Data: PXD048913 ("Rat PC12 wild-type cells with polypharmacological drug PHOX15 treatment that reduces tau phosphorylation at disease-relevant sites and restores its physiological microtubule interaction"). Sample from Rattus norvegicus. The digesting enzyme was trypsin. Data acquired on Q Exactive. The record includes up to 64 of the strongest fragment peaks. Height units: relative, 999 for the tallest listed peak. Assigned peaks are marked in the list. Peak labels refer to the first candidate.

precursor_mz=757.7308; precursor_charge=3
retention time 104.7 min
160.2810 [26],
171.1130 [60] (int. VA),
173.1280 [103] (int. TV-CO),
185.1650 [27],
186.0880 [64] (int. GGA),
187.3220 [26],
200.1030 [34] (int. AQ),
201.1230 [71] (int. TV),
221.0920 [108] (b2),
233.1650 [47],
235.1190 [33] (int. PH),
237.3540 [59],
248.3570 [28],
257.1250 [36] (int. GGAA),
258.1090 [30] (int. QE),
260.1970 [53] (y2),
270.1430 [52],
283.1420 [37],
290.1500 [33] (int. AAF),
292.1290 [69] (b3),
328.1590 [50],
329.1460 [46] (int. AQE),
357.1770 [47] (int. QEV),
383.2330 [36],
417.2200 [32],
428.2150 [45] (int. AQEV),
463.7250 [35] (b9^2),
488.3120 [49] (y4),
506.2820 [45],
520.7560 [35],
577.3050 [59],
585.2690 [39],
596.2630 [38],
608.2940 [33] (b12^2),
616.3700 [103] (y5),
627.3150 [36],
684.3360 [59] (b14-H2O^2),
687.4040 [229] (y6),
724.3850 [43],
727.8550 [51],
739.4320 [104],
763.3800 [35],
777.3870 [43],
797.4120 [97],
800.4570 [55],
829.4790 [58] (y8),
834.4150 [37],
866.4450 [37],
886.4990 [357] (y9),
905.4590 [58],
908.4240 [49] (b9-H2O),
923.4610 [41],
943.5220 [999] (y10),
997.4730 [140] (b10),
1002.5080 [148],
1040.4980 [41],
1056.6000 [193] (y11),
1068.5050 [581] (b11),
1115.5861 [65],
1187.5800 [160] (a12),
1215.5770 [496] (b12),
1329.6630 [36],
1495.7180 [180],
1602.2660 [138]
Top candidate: YGAAEPHTVAAFLGGAAAQEVIK
Match confidence: 0.99
Other candidates: none close
Modifications: none; Elemental formula: C103H159N27O31; Mass error: +0.5 ppm; Bond coverage: 13 of 22; Measured neutral mass: 2270.171 Da; Stretches of unproven order: Y1-G2, A4-V9, E20-V21, I22-K23